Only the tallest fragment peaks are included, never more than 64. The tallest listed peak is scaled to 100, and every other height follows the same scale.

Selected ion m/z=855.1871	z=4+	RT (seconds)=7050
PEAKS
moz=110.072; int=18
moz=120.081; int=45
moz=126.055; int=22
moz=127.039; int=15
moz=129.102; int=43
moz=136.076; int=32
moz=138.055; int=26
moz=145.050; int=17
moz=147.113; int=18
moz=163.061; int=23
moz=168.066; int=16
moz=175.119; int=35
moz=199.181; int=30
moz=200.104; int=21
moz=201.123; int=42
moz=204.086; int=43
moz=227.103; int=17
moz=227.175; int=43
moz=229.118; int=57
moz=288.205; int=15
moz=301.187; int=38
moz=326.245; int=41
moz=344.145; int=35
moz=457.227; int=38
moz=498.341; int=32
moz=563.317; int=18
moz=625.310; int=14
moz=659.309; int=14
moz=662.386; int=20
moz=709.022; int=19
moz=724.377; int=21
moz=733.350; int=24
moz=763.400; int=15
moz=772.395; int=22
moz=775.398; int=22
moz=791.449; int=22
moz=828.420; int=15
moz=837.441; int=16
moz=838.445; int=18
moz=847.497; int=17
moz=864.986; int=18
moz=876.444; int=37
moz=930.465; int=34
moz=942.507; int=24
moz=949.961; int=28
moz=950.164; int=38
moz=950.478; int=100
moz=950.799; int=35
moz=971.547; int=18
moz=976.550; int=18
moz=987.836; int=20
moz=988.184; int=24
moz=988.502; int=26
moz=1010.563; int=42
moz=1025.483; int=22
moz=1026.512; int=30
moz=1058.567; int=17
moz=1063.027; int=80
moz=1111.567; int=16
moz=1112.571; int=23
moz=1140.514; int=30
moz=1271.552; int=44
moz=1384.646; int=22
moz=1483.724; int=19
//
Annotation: 175.119 = y1 +R; 563.317 = y5; 662.386 = y6 +V; 976.550 = y9 +GEK; 763.400 = y13++; 876.444 = y15++ +PE; 949.961 = y16++ +F; 1063.027 = y18++ +PE; 709.022 = y18+++; 1112.571 = y19++ +V; 987.836 = y25+++; 229.118 = b2 +LD; 457.227 = b4 +LD; 201.123 = a2; 344.145 = internal DLD; 625.310 = internal PVQHY; 724.377 = internal PVQHYV; 110.072 = immonium H; 120.081 = immonium F; 136.076 = immonium Y
Suggested sequence: LDLDLPVQHYVPEFPEKEYEGEKVSVTTR [0.90]
Modifications: none | Molecular formula: C155H237N37O50 | Precursor error: +1.5 ppm | Intensity explained: 34% | Backbone bonds with an ion: 11 of 28 | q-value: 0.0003 | Protein: Serine beta-lactamase-like protein LACTB, mitochondrial (Lactb, Q9EP89) | Position in protein: 181-209 | Species: Mus musculus | Neutral mass: 3416.719 Da

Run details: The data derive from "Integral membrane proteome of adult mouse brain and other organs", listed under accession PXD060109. The biological source of the sample is Mus musculus. Sample details: genotype: wild type; material: kidney; extract: integral membrane fraction (carbonate-extracted); time: adult. Proteins were subjected to digestion with trypsin.